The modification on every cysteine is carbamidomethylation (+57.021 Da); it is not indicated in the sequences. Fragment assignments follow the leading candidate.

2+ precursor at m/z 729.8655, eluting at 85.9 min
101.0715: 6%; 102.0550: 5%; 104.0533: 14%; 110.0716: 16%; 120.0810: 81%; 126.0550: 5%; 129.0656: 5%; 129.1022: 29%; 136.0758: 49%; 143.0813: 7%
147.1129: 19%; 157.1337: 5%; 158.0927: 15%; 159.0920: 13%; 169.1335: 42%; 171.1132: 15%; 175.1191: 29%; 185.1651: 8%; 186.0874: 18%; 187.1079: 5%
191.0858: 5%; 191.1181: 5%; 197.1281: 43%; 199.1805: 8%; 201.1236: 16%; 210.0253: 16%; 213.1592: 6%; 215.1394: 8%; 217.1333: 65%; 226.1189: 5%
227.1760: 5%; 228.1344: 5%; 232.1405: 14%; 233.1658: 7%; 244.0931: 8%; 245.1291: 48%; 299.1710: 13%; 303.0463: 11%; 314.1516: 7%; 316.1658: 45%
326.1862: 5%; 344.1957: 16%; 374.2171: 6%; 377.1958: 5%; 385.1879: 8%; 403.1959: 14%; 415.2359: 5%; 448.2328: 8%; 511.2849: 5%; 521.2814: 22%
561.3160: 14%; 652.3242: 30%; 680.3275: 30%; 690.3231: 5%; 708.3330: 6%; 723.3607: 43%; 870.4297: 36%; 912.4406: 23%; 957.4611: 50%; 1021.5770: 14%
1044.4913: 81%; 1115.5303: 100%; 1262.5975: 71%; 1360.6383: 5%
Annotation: 101.0715: AG-CO internal | 104.0533: immonium M | 120.0810: immonium F | 129.0656: AG internal | 143.0813: AA internal | 158.0927: y1-NH3+ | 169.1335: a2+ | 175.1191: y1+ | 197.1281: b2+ | 217.1333: PF-CO internal | 232.1405: y2+ | 245.1291: PF internal | 316.1658: PFA internal | 326.1862: b3-H2O+ | 344.1957: b3+ | 374.2171: y4+ | 403.1959: PFAS internal | 415.2359: b4+ | 521.2814: y5+ | 652.3242: y6+ | 680.3275: y13++ | 723.3607: y7+ | 870.4297: y8+ | 957.4611: y9+ | 1044.4913: y10+ | 1115.5303: y11+ | 1262.5975: y12+
Matches:
  VPFASSFAMFAAGR - 99%
PTMs: none
Chemical formula: C68H99N17O17S
Precursor error: +2.7 ppm
Matched intensity: 70%
Backbone bonds with an ion: 12 of 13
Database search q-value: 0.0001
Observed mass: 1457.716 Da
Residues whose order the peaks leave open: none

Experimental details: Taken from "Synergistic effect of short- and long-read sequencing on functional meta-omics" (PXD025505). Digestion: trypsin. Run on Q Exactive HF.